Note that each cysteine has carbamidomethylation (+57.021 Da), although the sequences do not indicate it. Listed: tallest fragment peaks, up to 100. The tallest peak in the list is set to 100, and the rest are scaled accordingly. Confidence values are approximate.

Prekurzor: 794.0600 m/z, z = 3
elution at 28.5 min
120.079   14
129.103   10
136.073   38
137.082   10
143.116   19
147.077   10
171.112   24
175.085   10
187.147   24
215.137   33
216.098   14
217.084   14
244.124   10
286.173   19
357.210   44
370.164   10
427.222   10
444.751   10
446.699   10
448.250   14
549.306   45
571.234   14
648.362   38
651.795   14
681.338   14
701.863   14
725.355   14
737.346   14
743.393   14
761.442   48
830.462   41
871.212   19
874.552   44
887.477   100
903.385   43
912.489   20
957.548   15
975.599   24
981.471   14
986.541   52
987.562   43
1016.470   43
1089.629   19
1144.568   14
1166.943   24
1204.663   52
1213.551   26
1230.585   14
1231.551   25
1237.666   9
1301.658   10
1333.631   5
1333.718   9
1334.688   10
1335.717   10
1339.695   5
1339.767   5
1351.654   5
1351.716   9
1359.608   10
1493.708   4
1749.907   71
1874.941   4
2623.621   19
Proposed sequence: LSGWSDQEIQSYVGPSESVALK
Match probability: 90%
Modifications: none; Calculated monoisotopic mass: 2379.1594 Da; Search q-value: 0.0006; Order taken from the database: L1-E8, Q10-S11, P15-K22
Peak annotations: 129.103 = y1-H2O; 136.073 = Y immonium; 830.462 = y8; 887.477 = y9; 903.385 = b8; 986.541 = y10; 1016.470 = b9; 1213.551 = b11-H2O; 1231.551 = b11; 1493.708 = b13

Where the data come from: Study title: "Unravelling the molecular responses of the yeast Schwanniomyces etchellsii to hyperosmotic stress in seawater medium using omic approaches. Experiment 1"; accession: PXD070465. Experimental condition: organism: Schwanniomyces etchellsii; strain: CECT 11406; material: yeast cells. The protease here was trypsin. The experiment used TripleTOF 6600+ as its mass spectrometer.